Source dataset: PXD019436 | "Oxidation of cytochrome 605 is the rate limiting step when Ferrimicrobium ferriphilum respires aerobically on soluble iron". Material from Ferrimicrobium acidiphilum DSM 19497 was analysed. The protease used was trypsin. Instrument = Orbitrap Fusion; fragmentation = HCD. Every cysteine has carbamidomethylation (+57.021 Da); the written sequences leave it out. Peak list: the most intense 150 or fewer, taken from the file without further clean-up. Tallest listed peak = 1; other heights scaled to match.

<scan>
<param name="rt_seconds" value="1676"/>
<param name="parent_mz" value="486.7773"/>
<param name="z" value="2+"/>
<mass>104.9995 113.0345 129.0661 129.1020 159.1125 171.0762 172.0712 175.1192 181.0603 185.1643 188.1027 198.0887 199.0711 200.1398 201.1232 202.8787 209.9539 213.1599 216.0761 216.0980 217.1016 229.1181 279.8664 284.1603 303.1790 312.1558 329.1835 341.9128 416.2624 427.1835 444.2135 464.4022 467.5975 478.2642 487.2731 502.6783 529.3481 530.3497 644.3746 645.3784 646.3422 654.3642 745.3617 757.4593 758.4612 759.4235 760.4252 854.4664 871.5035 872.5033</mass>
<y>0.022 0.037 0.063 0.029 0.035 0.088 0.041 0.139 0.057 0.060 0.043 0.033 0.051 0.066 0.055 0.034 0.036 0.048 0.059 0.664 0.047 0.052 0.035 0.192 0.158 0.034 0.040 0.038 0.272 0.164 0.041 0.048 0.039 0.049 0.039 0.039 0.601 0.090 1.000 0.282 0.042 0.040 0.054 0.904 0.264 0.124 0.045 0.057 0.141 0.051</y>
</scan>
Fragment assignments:
y1 175.1192
a2 188.1027
b2-H2O 198.0887
b2-NH3 199.0711
int. ID-CO 201.1232
b2 216.0980
b2 isotope 217.1016
int. ID 229.1181
y2 303.1790
b3-NH3 312.1558
b3 329.1835
y3 416.2624
b4-NH3 427.1835
b4 444.2135
precursor-NH3^2 478.2642
y4 529.3481
y4 isotope 530.3497
y5 644.3746
y5 isotope 645.3784
y6 757.4593
y6 isotope 758.4612
y7 871.5035
y7 isotope 872.5033
Proposed sequence: TNIDLLQR
Confidence: very strong
Also possible: none in contention
PTMs: none
Chemical formula: C41H73N13O14
Mass error: +0.1 ppm
Intensity explained: 78%
Backbone bonds with an ion: 7 of 7
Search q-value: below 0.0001